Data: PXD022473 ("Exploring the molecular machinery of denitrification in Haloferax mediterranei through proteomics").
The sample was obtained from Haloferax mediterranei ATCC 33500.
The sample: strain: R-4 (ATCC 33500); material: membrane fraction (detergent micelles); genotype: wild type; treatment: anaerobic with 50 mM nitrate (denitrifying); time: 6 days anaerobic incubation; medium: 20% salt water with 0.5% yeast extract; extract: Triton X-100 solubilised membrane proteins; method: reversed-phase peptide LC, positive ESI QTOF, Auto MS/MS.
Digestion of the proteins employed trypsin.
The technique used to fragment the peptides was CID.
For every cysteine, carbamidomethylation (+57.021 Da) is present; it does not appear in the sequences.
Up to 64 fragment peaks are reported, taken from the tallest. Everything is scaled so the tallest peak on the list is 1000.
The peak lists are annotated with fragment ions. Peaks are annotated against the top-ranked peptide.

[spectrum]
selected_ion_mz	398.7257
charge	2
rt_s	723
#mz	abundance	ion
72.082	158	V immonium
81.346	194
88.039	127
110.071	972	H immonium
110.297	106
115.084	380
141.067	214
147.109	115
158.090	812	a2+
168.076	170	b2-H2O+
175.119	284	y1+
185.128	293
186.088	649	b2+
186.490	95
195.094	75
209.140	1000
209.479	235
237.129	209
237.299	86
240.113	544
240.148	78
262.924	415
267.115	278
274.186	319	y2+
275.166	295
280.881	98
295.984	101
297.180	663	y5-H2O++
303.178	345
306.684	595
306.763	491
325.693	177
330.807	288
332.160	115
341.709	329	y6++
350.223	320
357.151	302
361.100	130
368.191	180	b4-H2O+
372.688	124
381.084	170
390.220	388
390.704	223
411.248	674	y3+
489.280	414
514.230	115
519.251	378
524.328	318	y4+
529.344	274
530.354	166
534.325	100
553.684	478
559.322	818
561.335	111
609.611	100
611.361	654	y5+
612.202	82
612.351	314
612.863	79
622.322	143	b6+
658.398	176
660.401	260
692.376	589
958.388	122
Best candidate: NASIHVR, 0.99
PTMs: none
Precursor mass error: +2.1 ppm
Matched intensity: 32%
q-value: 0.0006